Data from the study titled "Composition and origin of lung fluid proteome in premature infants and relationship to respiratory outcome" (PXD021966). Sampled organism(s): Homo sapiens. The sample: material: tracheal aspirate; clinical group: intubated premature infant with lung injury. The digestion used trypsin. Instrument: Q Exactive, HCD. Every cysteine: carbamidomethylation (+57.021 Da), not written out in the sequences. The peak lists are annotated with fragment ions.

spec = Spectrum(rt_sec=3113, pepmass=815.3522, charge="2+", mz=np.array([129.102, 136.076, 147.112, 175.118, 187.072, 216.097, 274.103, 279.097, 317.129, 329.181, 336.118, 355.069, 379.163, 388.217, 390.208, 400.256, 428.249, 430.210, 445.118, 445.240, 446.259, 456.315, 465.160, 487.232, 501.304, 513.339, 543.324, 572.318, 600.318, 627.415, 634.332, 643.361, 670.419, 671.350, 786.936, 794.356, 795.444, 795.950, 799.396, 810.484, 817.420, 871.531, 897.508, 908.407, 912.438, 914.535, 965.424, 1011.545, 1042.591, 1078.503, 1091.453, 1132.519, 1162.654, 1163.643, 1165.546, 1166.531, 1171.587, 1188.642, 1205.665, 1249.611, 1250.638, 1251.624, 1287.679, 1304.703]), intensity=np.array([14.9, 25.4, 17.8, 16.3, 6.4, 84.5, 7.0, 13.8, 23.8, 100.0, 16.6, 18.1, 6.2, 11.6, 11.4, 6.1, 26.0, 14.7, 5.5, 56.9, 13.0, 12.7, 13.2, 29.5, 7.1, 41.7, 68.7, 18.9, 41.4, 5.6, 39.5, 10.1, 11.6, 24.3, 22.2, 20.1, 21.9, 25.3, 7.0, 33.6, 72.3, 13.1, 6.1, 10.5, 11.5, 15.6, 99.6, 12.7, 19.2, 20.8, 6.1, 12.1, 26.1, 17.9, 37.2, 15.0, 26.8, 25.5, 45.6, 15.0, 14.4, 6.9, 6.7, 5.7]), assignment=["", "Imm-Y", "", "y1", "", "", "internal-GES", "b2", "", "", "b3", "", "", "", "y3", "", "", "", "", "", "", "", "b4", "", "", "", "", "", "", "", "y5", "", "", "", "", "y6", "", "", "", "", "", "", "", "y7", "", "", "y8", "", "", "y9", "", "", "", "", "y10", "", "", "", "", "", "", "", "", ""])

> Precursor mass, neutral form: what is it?
Applying (m/z − 1.00728) × 2 yields 1628.690 Da.

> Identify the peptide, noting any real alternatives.
YDGESIGNCPFSQR
Confidence: secure, 99%

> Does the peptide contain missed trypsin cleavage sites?
No site was missed.

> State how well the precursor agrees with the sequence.
The calculated value is m/z 815.3517, and the resulting error is +0.6 ppm.